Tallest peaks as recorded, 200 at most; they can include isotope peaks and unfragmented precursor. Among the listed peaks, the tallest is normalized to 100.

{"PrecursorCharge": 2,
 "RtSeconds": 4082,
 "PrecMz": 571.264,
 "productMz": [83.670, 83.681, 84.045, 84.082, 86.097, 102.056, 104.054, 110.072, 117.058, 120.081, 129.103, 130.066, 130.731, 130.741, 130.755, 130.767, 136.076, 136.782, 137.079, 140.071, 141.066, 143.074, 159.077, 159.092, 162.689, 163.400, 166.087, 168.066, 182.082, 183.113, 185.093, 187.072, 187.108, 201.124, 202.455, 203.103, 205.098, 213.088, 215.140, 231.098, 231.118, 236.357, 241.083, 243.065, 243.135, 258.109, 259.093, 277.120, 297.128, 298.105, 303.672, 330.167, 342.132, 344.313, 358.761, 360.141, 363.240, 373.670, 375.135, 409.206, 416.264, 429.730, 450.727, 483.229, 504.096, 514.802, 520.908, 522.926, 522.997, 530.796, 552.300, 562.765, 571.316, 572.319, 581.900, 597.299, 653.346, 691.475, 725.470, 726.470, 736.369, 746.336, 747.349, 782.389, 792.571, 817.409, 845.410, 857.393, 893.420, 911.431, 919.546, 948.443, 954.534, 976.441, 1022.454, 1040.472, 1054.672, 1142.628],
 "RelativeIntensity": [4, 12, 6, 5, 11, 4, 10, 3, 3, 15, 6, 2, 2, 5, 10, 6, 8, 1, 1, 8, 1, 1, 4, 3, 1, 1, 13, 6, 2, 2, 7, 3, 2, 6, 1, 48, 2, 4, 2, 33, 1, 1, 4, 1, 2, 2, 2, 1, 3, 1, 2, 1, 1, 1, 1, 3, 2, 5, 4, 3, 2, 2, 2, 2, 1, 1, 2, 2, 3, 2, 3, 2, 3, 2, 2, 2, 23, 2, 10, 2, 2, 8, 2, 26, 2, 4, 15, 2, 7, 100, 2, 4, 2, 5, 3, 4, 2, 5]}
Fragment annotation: 166.087 y1 +F, 297.128 y2 +M, 552.300 y4 +RV, 653.346 y5 +T, 782.389 y6 +E, 911.431 y7 +E, 1040.472 y8 +E, 231.098 b2 +TE, 360.141 b3 +E, 746.336 b6 +ETR, 373.670 b6^2, 845.410 b7 +V, 976.441 b8 +M, 893.420 y7-H2O, 213.088 b2-H2O, 342.132 b3-H2O, 203.103 a2, 817.409 a7, 948.443 a8, 231.118 int(VM), 241.083 int(EE-H2O), 259.093 int(EE), 84.045 imm. E-H2O, 102.056 imm. E, 104.054 imm. M, 120.081 imm. F
Best hit: TEEETRVMF (99%)
Modified residues: none; Chemical formula: C48H76N12O18S; Calculated monoisotopic mass: 1140.5121 Da; Share of listed intensity explained: 62%; Cleavages seen: 8 of 8; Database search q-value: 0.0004; Measured neutral mass: 1140.513 Da; Stretches of unproven order: none

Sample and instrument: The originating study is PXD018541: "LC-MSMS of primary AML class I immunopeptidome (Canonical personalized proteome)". The material is from Homo sapiens. Sample details: material: xenograft tumor from NSG mouse; clinical group: acute myeloid leukemia; extract: MHC class I peptides. Was there a digestion step? No, the peptides were measured without protease treatment. The spectra were recorded on Q Exactive HF.